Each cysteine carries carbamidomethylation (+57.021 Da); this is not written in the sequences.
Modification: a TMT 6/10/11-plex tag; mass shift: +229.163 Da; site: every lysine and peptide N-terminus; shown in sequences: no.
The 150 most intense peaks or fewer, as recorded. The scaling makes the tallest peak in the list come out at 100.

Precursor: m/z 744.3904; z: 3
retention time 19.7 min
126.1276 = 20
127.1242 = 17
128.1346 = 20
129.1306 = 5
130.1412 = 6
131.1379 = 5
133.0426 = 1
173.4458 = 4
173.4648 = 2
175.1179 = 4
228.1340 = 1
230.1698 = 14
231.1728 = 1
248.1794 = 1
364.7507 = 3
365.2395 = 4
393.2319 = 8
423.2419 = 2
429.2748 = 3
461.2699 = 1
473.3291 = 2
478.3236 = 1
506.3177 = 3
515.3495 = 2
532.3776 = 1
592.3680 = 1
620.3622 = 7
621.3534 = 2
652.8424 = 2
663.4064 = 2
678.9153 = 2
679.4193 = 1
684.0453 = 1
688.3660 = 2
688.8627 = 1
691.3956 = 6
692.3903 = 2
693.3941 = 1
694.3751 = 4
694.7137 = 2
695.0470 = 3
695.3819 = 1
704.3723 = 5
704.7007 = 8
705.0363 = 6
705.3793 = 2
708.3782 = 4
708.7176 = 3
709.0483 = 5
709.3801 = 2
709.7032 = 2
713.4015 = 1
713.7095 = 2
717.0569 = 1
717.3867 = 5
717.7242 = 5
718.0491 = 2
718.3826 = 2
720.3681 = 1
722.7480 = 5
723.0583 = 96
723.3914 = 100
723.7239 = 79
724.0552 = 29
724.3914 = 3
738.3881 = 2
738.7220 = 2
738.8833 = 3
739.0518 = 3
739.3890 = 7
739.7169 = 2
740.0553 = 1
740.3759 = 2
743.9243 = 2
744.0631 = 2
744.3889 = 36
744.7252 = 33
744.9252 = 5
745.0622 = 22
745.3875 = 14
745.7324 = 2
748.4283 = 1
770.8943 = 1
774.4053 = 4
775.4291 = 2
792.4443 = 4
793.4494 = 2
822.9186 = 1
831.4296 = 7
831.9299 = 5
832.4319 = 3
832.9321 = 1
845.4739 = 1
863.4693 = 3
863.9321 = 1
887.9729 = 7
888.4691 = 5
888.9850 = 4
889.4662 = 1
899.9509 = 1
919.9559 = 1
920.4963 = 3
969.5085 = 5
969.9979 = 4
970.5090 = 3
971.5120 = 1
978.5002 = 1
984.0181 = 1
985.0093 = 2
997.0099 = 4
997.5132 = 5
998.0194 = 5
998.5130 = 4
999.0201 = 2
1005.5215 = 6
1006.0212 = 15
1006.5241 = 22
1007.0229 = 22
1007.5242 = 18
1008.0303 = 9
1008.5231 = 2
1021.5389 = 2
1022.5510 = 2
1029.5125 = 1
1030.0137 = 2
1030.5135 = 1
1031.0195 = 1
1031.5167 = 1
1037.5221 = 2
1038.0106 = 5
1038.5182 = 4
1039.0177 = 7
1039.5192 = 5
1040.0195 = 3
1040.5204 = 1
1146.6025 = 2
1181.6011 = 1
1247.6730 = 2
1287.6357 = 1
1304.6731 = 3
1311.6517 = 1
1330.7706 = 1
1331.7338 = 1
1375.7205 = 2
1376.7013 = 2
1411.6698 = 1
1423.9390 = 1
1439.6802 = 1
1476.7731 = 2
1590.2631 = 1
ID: YLNATAGTCEEM(ox)IKR (0.50); or YLNATAGTCEEM(ox)LKR (0.50)
Neutral mass: 2230.149 Da
Labelled peaks, assuming the first: y1 +R 175.1179; y2 +K 532.3776; y5++ +EM(ox)I 461.2699; y8 +TCE 1311.6517; y10++ +AG 720.3681; y11++ +T 770.8943; y14++ +LNA 919.9559; b1 +Y 393.2319; b2 +L 506.3177; b3 +N 620.3622; b4 +A 691.3956; b5 +T 792.4443; b6 +A 863.4693; b7 +G 920.4963; b8 +T 1021.5389; b9 +C 1181.6011; b11 +EE 1439.6802; y2-NH3 515.3495; y5-CH4SO++ 429.2748; y9-CH4SO 1304.6731; y10-CH4SO 1375.7205; y10-CH4SO++ 688.3660; y11-CH4SO 1476.7731; y11-CH4SO++ 738.8833; y14-CH4SO++ 887.9729; b5-NH3 775.4291; b6-H2O 845.4739; a1 365.2395; a2 478.3236; a3 592.3680; a11 1411.6698; p-CH4SO+++ 723.0583; p-H2O+++ 738.3881; p+++ 744.3889; C(cam) immonium 133.0426; intact tag 230.1698; reporter 126.1276; reporter 127.1242; reporter 128.1346; reporter 129.1306; reporter 130.1412; reporter 131.1379; intact tag M+1 231.1728; y10-CH4SO++ M+1 688.8627; p-CH4SO+++ M+1 723.3914; p-CH4SO+++ M+2 723.7239; p-CH4SO+++ M+3 724.0552; p-H2O+++ M+1 738.7220; p-H2O+++ M+2 739.0518; p-H2O+++ M+3 739.3890; p+++ M+1 744.7252; p+++ M+2 745.0622; b5 M+1 793.4494; y14-CH4SO++ M+1 888.4691; b8 M+1 1022.5510

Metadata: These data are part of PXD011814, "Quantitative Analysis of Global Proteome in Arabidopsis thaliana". Derived from Arabidopsis thaliana. Experimental condition: material: seedling. Proteins were cut into peptides with trypsin. These are HCD spectra acquired on Q Exactive.